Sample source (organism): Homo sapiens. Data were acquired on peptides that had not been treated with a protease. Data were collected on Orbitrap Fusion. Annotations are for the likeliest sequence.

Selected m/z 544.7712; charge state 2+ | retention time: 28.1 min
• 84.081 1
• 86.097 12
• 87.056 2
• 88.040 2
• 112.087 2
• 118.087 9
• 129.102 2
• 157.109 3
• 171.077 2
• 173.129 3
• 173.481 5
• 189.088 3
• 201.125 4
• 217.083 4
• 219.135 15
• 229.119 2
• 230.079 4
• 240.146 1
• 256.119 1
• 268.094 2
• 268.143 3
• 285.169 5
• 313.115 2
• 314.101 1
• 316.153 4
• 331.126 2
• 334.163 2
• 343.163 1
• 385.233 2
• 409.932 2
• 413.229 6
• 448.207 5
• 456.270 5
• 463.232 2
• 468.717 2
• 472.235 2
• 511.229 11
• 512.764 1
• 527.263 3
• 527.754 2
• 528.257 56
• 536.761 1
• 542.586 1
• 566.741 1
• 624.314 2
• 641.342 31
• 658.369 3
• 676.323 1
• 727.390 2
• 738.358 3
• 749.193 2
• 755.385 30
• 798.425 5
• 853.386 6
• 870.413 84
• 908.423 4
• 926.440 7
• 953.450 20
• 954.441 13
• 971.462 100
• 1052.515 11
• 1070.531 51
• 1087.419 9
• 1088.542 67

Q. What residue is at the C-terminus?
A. V = valine.

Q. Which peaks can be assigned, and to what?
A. y1 +V at 118.087 | y2 +T at 219.135 | y3 +D at 334.163 | y4 +N at 448.207 | y6 +DI at 676.323 | b2 +RQ at 285.169 | b3 +Q at 413.229 | b4 +D at 528.257 | b5 +I at 641.342 | b6 +N at 755.385 | b7 +D at 870.413 | b8 +T at 971.462 | y2-H2O at 201.125 | y3-H2O at 316.153 | b2-NH3 at 268.143 | b4-NH3 at 511.229 | b4-NH3 2+ at 256.119 | b5-NH3 at 624.314 | b6-NH3 at 738.358 | b7-NH3 at 853.386 | b8-H2O at 953.450 | b8-NH3 at 954.441 | a3 at 385.233 | a6 at 727.390 | prec at 1088.542 | internal-DT-CO at 189.088 | internal-DT at 217.083 | internal-DI at 229.119 | internal-ND at 230.079 | internal-NDT-H2O at 313.115 | internal-NDT at 331.126 | internal-DIN at 343.163 | Imm-L/I at 86.097 | Imm-N at 87.056 | Imm-D at 88.040 | Imm-R-NH3 at 112.087

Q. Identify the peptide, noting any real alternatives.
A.
  RQQDINDTV	almost certain, 99%

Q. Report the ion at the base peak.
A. The peak at m/z 971.462 is b8: the first 8 residues (RQQDINDT), charge 1+.